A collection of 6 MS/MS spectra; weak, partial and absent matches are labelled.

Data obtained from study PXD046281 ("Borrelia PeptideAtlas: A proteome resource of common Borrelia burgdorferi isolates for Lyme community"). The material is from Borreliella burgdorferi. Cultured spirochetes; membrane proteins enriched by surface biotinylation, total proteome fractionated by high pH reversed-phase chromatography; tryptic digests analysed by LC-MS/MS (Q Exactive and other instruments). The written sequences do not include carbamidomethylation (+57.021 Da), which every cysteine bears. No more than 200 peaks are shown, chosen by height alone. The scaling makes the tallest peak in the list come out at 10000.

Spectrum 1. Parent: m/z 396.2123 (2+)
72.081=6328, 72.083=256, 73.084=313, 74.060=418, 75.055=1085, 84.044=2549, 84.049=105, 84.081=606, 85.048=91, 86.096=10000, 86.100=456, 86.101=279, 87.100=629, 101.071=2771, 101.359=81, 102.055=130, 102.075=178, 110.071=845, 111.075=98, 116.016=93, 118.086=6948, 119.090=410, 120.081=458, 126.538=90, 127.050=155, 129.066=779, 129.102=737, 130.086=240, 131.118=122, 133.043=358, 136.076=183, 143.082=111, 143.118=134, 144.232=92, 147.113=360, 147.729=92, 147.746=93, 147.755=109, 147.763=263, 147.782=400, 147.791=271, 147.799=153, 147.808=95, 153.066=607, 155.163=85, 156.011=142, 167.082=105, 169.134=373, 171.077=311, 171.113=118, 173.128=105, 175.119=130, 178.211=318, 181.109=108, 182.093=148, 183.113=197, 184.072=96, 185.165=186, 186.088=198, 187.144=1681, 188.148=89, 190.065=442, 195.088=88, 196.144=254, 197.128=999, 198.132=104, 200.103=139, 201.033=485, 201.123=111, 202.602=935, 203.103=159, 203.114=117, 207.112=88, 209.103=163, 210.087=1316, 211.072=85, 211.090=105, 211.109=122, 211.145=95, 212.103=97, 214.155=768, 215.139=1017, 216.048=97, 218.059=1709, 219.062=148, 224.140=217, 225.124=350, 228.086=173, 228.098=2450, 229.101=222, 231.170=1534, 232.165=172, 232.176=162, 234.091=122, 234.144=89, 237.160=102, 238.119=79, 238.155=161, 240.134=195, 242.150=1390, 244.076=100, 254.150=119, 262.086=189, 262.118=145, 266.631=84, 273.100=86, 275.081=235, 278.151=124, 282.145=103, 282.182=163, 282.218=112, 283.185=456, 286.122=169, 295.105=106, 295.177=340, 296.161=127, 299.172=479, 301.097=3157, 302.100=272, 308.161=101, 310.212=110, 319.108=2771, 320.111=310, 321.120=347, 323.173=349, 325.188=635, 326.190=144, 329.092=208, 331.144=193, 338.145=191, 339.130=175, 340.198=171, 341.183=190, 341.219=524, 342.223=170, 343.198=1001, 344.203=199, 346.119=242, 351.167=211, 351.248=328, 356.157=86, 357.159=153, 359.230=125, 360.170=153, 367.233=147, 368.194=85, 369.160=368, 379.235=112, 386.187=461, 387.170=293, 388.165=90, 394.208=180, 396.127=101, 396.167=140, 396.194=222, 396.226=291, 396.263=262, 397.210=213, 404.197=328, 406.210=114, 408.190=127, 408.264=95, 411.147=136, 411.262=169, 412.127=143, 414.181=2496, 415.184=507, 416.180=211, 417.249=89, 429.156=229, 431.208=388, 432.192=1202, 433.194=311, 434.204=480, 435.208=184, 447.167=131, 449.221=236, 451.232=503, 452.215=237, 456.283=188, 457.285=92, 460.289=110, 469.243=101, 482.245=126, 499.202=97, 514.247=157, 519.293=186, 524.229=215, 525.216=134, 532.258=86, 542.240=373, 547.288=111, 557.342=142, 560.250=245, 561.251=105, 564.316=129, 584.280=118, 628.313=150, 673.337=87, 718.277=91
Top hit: GCTIQLV isolated at M+1
Probability correct: 99%
Runners-up: none found
Elemental formula: C33H59N9O11S
Intensity explained: 62%
Peak identities:
V immonium: 72.081
V immonium+i: 73.084
T immonium: 74.060
Q-NH3 immonium: 84.044
Q-NH3 immonium+i: 85.048
L/I immonium: 86.096
L/I immonium+i: 87.100
Q immonium: 101.071
Q immonium+i: 102.075
y(1): 118.086
y(1)+i: 119.090
C(cam) immonium: 133.043
internal TI-CO: 187.144
internal TI-CO+i: 188.148
a(2): 190.065
internal TI-H2O: 197.128
internal TI-H2O+i: 198.132
internal IQ-CO: 214.155
internal TI: 215.139
b(2): 218.059
b(2)+i: 219.062
y(2): 231.170
y(2)+i: 232.176
internal CT-CO: 234.091
internal IQ: 242.150
internal CT-H2O: 244.076
internal CT: 262.086
b(3)-H2O: 301.097
b(3)-H2O+i: 302.100
b(3): 319.108
b(3)+i: 320.111
internal TIQ-H2O: 325.188
internal TIQ-H2O+i: 326.190
y(3)-H2O: 341.219
y(3)-H2O+i: 342.223
internal TIQ: 343.198
internal TIQ+i: 344.203
y(3): 359.230
a(4): 404.197
b(4)-H2O: 414.181
b(4)-H2O+i: 415.184
b(4): 432.192
b(4)+i: 433.194
internal TIQL: 456.283
internal TIQL+i: 457.285
a(5): 532.258
b(5)-H2O: 542.240
b(5): 560.250
b(5)+i: 561.251
b(6): 673.337

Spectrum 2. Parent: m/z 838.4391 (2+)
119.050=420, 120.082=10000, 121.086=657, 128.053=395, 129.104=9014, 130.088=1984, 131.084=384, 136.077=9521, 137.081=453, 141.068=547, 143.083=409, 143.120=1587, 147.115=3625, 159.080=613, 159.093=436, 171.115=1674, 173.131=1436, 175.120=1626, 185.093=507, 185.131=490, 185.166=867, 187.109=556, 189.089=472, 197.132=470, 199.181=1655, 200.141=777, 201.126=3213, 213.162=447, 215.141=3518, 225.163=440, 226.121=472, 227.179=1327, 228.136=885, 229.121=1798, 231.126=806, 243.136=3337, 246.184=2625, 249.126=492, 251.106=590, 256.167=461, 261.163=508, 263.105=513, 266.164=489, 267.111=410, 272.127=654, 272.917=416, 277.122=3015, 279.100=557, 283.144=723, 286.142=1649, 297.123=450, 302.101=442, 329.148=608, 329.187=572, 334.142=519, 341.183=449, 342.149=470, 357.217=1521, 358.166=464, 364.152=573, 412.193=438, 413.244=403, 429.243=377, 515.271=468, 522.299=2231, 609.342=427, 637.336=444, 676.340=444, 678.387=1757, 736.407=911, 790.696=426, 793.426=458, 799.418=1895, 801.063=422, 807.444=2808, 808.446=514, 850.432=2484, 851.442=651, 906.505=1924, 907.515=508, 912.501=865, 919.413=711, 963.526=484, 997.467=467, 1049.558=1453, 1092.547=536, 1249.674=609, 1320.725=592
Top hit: (+42.01)-DISILELGDGVFEVK
Probability correct: 99%
Runners-up: none found
Elemental formula: C76H122N16O26
Intensity explained: 40%
Peak identities:
F immonium: 120.082
F immonium+i: 121.086
y(1)-H2O: 129.104
y(1)-NH3: 130.088
y(1): 147.115
a(2): 243.136
y(2): 246.184
internal DGV: 272.127
internal LGD: 286.142
internal GDGV: 329.148
y(3)-H2O: 357.217
b(3): 358.166
internal LELG: 413.244
y(4): 522.299
y(6): 678.387
y(7): 793.426
y(8): 850.432
y(8)+i: 851.442
y(9): 963.526

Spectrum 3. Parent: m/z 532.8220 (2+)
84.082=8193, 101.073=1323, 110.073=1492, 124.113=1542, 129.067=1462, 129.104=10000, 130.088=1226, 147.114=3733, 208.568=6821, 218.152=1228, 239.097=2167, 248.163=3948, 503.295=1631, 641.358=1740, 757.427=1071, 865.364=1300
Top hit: unidentified

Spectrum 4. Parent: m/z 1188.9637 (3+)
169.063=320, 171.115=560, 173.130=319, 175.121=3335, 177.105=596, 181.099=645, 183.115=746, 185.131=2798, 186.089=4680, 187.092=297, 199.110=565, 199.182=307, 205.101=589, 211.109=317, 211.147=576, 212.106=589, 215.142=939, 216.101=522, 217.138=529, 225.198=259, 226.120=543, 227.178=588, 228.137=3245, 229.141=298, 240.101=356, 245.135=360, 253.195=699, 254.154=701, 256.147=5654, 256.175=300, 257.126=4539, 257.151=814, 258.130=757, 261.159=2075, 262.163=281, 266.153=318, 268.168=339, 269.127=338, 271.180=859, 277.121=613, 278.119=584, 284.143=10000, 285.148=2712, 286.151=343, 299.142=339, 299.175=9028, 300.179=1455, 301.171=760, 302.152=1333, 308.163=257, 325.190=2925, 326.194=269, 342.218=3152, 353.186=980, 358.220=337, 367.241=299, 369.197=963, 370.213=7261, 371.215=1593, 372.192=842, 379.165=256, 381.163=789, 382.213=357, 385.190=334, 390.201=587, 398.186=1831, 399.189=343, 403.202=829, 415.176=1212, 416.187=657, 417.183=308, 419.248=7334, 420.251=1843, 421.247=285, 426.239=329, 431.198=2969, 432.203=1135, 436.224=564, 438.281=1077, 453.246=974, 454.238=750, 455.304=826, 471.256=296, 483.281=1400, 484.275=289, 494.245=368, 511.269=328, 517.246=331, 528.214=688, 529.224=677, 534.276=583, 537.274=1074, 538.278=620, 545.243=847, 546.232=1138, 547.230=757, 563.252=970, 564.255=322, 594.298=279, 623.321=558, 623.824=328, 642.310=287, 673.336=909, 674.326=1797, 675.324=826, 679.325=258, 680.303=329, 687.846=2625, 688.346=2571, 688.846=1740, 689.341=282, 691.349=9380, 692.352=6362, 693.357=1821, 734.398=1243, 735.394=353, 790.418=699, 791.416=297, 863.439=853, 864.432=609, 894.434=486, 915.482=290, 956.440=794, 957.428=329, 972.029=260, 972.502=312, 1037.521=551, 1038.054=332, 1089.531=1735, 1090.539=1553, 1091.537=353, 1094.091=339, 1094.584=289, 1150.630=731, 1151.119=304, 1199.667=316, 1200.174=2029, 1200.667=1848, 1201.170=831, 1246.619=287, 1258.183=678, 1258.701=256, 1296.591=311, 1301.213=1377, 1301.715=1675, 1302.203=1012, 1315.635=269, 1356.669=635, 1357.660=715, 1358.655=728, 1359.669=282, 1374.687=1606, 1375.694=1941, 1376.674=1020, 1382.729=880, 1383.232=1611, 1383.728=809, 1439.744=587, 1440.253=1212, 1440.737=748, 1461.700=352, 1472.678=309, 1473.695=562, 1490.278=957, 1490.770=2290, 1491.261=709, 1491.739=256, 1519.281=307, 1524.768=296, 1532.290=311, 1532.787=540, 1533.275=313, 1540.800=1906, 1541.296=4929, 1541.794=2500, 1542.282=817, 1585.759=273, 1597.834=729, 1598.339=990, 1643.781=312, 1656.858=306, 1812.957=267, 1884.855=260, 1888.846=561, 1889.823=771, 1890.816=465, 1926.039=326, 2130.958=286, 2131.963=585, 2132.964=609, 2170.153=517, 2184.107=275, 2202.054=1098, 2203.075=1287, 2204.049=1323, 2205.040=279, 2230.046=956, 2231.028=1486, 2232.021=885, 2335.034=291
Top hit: IANAITTN(+0.98)YSDVILMILLIDERPEEVTDMIR isolated at M+2
Probability correct: 99%
Runners-up: none found
Elemental formula: C156H260N38O52S2
Intensity explained: 41%
Peak identities:
y(1): 175.121
b(2): 185.131
internal ANA: 257.126
internal ANA+i: 258.130
a(3): 271.180
b(3): 299.175
b(3)+i: 300.179
a(4): 342.218
b(4)-NH3: 353.186
internal ILM: 358.220
b(4): 370.213
b(4)+i: 371.215
y(3): 419.248
y(3)+i: 420.251
y(3)+2i: 421.247
internal LIDE: 471.256
y(4)-NH3: 517.246
y(4): 534.276
y(10)^2: 623.321
y(10)^2+i: 623.824
y(11)^2: 687.846
y(11)^2+i: 688.346
y(11)^2+2i: 688.846
y(11)^2+3i: 689.341
y(6): 734.398
y(6)+i: 735.394
y(7): 863.439
y(7)+i: 864.432
y(9): 1089.531
y(9)+i: 1090.539
y(9)+2i: 1091.537
y(20)^2: 1199.667
y(20)^2+i: 1200.174
y(20)^2+2i: 1200.667
y(20)^2+3i: 1201.170
b(12)-H2O: 1246.619
y(11)-H2O: 1356.669
y(11)-NH3: 1357.660
y(11)-NH3+i: 1358.655
y(11)-NH3+2i: 1359.669
y(11): 1374.687
y(11)+i: 1375.694
y(24)^2: 1439.744
y(24)^2+i: 1440.253
y(24)^2+2i: 1440.737
y(12)-NH3: 1472.678
y(12)-NH3+i: 1473.695
y(25)^2: 1490.278
y(25)^2+i: 1490.770
y(25)^2+2i: 1491.261
y(25)^2+3i: 1491.739
y(26)-NH3^2: 1532.290
y(26)-NH3^2+i: 1532.787
y(26)-NH3^2+2i: 1533.275
y(26)^2: 1540.800
y(26)^2+i: 1541.296
y(26)^2+2i: 1541.794
y(26)^2+3i: 1542.282
y(13)-NH3: 1585.759

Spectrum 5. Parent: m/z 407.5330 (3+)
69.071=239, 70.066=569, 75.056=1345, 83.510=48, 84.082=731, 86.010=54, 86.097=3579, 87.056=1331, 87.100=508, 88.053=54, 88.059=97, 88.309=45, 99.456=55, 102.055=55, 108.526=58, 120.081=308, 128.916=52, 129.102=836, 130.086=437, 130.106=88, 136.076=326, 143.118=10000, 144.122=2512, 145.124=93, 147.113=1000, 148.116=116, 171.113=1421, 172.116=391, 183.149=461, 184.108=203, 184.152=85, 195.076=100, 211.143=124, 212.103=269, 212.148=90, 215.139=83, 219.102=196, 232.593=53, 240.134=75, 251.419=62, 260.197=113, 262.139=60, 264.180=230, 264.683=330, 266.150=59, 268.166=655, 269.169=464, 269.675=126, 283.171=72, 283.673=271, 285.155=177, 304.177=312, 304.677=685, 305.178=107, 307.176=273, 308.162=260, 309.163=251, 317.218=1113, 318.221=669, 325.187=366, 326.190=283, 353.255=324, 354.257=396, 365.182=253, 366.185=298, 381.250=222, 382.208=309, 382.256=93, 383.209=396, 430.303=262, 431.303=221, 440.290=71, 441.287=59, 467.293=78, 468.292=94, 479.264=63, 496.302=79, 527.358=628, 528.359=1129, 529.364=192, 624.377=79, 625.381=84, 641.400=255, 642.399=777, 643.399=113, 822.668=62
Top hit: (+42.01)-KPIS(+79.97)LY(+79.97)GLK
Probability correct: 99%
Runners-up: none found
Elemental formula: C51H87N11O19P2
Intensity explained: 62%
Peak identities:
P immonium: 70.066
K-NH3 immonium: 84.082
L/I immonium: 86.097
L/I immonium+i: 87.100
y(1)-H2O: 129.102
y(1)-NH3: 130.086
y(1)-H2O+i: 130.106
Y immonium: 136.076
a(1): 143.118
a(1)+i: 144.122
a(1)+2i: 145.124
y(1): 147.113
y(1)+i: 148.116
b(1): 171.113
b(1)+i: 172.116
internal PI-CO: 183.149
internal PI-CO+i: 184.152
internal PI: 211.143
y(2): 260.197
b(2): 268.166
y(3): 317.218
a(3): 353.255
b(3): 381.250
b(3)+i: 382.256

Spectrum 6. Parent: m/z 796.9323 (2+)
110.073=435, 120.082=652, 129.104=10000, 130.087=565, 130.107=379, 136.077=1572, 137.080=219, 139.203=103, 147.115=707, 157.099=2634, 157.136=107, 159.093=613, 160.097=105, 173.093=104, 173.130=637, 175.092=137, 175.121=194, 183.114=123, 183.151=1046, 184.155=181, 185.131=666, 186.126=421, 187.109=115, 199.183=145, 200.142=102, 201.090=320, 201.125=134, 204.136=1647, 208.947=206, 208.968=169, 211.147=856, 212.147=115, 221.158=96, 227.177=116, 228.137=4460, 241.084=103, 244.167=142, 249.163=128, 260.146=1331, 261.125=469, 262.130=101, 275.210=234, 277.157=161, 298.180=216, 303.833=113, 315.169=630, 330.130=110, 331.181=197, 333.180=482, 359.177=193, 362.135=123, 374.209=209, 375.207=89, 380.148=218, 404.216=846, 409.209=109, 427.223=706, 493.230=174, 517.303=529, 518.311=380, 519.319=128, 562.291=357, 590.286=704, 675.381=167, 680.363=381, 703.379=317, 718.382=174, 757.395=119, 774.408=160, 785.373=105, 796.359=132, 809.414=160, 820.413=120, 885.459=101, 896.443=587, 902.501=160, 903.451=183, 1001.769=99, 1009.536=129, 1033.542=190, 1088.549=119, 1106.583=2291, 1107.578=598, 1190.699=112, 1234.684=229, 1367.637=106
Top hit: (+42.01)-IAMKPLSEYLAEGK isolated at M+1
Probability correct: 99%
Runners-up: none found
Elemental formula: C72H118N16O22S
Intensity explained: 56%
Peak identities:
y(1)-H2O: 129.104
y(1)-NH3: 130.087
y(1)-H2O+i: 130.107
Y immonium: 136.077
Y immonium+i: 137.080
y(1): 147.115
y(2)-H2O: 186.126
y(2)-NH3: 187.109
y(2): 204.136
internal PLS: 298.180
y(3)-H2O: 315.169
internal AMK: 331.181
y(3): 333.180
internal SEY-H2O: 362.135
internal SEY: 380.148
y(4): 404.216
internal PLSE: 427.223
internal LSEY: 493.230
y(5): 517.303
y(5)+i: 518.311
y(5)+2i: 519.319
internal PLSEY: 590.286
y(6): 680.363
internal PLSEYL: 703.379
y(7): 809.414
y(8): 896.443
y(9): 1009.536
y(10): 1106.583
y(10)+i: 1107.578
y(11): 1234.684